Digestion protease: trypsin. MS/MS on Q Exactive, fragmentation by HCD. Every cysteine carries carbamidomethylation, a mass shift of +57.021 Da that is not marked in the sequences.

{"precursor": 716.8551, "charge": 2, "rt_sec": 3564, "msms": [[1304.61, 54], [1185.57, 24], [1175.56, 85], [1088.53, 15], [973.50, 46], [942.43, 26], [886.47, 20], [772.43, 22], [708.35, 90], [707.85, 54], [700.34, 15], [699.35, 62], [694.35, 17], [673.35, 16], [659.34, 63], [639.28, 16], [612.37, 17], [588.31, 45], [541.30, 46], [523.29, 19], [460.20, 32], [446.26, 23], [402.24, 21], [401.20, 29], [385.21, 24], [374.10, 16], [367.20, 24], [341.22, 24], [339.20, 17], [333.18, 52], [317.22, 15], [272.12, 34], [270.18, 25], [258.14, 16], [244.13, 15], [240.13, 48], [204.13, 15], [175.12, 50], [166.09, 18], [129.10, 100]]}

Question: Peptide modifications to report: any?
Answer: No modification to report.

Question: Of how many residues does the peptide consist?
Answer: 13 residues long.

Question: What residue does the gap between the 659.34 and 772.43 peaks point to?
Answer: The observed gap, 113.09, agrees with the residue mass of leucine or isoleucine (L/I), 113.08.

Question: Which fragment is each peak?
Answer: 175.12 is y1, 240.13 is b2-H2O, 258.14 is b2, 402.24 is y3, 460.20 is b4, 588.31 is y5, 659.34 is y6, 707.85 is prec-H2O^2, 708.35 is prec-NH3^2, 772.43 is y7, 886.47 is y8, 973.50 is y9, 1088.53 is y10, 1175.56 is y11, 1304.61 is y12

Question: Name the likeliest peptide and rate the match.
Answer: KESDSNLAGENIR
Match confidence: high, 99%
Other candidates: none found

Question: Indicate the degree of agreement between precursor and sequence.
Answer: We calculate m/z 716.8550, so the error is +0.2 ppm.

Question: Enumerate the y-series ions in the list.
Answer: y1, y3, y5, y6, y7, y8, y9, y10, y11 and y12.